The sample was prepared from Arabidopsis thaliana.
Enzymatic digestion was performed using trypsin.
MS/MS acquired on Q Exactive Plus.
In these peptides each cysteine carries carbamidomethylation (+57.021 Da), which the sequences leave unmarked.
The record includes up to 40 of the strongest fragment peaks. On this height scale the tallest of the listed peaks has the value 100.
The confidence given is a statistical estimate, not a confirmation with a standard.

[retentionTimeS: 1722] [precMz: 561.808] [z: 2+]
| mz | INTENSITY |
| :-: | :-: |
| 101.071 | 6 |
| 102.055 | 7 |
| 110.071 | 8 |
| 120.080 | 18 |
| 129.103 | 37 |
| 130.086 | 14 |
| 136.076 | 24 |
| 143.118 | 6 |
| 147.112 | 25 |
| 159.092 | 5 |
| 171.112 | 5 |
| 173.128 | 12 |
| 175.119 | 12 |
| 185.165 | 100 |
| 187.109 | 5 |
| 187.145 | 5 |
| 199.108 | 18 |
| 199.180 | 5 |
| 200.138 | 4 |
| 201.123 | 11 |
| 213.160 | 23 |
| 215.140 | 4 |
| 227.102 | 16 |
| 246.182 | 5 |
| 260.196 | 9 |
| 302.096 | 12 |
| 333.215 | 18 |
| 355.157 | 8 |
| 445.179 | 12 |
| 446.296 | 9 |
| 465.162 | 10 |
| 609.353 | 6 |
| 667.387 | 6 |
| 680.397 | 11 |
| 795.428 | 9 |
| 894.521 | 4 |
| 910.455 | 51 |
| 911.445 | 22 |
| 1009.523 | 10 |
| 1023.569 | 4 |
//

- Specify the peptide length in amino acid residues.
  Residue count: 10.

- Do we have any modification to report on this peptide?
  No modifications to list.

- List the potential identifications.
  LVDDAYLSVK 99%

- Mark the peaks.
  [(185.165, "a2"), (910.455, "y8"), (129.103, "y1-H2O"), (147.112, "y1"), (136.076, "Y immonium"), (213.160, "b2"), (333.215, "y3"), (130.086, "y1-NH3"), (173.128, "internal LS-CO"), (302.096, "internal DDA"), (680.397, "y6"), (201.123, "internal LS"), (1009.523, "y9"), (465.162, "internal DDAY"), (446.296, "y4"), (795.428, "y7"), (609.353, "y5"), (187.109, "internal SV"), (246.182, "y2")]

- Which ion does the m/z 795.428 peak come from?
  m/z 795.428, ion y7, the last 7 residues (DAYLSVK), charge 1+.

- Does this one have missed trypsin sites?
  Zero missed sites.